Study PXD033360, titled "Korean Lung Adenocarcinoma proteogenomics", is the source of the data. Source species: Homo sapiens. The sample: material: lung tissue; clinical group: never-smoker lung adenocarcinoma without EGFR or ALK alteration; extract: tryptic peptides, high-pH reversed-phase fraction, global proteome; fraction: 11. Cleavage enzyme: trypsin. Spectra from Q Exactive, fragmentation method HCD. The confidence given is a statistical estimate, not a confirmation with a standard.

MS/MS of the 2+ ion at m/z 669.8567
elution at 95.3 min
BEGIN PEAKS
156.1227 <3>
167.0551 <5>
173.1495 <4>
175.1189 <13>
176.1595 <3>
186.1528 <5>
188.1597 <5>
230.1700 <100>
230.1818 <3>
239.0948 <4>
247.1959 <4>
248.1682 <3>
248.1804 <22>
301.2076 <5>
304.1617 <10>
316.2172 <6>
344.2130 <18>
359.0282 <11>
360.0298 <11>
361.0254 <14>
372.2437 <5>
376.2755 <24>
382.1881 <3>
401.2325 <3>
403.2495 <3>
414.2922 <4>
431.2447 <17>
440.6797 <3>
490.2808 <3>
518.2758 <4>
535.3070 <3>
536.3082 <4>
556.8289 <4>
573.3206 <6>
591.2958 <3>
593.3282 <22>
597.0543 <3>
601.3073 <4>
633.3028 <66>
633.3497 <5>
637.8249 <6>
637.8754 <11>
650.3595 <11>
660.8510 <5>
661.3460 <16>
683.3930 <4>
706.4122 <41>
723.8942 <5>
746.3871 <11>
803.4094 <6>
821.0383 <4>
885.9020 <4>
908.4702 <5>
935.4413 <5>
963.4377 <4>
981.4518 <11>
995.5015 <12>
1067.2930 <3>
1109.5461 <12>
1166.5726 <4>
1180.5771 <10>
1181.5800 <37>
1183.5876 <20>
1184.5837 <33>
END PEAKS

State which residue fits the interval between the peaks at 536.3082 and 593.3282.
Observed 57.0200, residue mass 57.0215, matched to glycine (G).

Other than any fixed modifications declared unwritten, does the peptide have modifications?
Yes. Modification list: a TMT 6/10/11-plex tag on the N-terminus, carbamidomethylation on C7 and a TMT 6/10/11-plex tag on K8.

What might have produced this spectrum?
(tmt)-NSSDLGC(cam)K(tmt)
Conf.: 99%

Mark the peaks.
376.2755 [y1+]; 536.3082 [y2+]; 593.3282 [y3+]; 706.4122 [y4+]; 908.4702 [y6+]; 995.5015 [y7+]; 344.2130 [b1+]; 431.2447 [b2+]; 518.2758 [b3+]; 633.3028 [b4+]; 746.3871 [b5+]; 803.4094 [b6+]; 963.4377 [b7+]; 316.2172 [a1+]; 403.2495 [a2+]; 490.2808 [a3+]; 935.4413 [a7+]; 660.8510 [precursor-H2O++]; 661.3460 [precursor-NH3++]; 230.1700 [tag ion]

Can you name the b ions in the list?
b1, b2, b3, b4, b5, b6 and b7.

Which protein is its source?
MRG/MORF4L-binding protein (MRGBP, Q9NV56), residues 164 to 171.

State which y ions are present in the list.
y1, y2, y3, y4, y6 and y7.